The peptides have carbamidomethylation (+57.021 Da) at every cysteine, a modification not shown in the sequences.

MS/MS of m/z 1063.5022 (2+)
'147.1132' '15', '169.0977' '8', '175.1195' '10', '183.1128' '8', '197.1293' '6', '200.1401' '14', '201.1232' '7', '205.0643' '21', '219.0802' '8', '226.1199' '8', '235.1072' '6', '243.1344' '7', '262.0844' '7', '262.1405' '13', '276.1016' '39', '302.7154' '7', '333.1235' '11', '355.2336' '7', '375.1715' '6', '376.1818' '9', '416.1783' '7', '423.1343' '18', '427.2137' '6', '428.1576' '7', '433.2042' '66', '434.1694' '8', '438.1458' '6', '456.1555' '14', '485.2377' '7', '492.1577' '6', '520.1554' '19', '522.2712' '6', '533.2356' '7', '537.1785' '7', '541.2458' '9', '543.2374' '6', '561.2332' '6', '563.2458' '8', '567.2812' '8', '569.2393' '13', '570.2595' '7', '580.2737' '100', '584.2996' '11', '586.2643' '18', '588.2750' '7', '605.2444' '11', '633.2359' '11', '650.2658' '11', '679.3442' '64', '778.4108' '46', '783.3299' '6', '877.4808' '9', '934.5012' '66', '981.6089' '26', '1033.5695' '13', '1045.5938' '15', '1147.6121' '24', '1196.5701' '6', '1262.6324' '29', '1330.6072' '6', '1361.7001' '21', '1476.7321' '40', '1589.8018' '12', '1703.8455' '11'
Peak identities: y1 +K = 147.1132 | y2 +D = 262.1405 | y3 +N = 376.1818 | y4 +G = 433.2042 | y5 +F = 580.2737 | y6 +V = 679.3442 | y7 +V = 778.4108 | y8 +V = 877.4808 | y9 +G = 934.5012 | y10 +V = 1033.5695 | y11 +N = 1147.6121 | y12 +D = 1262.6324 | y13 +V = 1361.7001 | y14 +D = 1476.7321 | y15 +L = 1589.8018 | y16 +N = 1703.8455 | b2 +GM(ox) = 205.0643 | b3 +A = 276.1016 | b4 +M(ox) = 423.1343 | b5 +N = 537.1785 | b6 +L = 650.2658 | y4-NH3 = 416.1783 | y5-NH3 = 563.2458 | b5-NH3 = 520.1554 | b6-CH4SO = 586.2643 | b6-NH3 = 633.2359 | internal M(ox)A = 219.0802 | internal M(ox)N = 262.0844 | internal AM(ox)N = 333.1235 | internal VGVV = 355.2336 | internal M(ox)NL = 375.1715 | internal FGND = 434.1694
Rank 1: GM(ox)AM(ox)NLDVDNVGVVVFGNDK
Reliability: secure, 99%
Other candidates: none
Chemical formula: C89H144N24O32S2
Calculated monoisotopic mass: 2124.9820 Da
Precursor mass error: +3.7 ppm
Matched intensity: 73%
Cleavages seen: 18 of 19
Protein match: ATP synthase subunit alpha, mitochondrial (atp-1, Q9XXK1)
Taxon: Caenorhabditis elegans
Stretches of unproven order: G1-M2

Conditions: The study's record names Caenorhabditis elegans and Homo sapiens. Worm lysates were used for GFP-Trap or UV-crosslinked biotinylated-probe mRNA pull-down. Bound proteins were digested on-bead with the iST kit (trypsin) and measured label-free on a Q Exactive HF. Digestion: trypsin. Fragmentation was carried out by HCD, with Q Exactive HF as the instrument.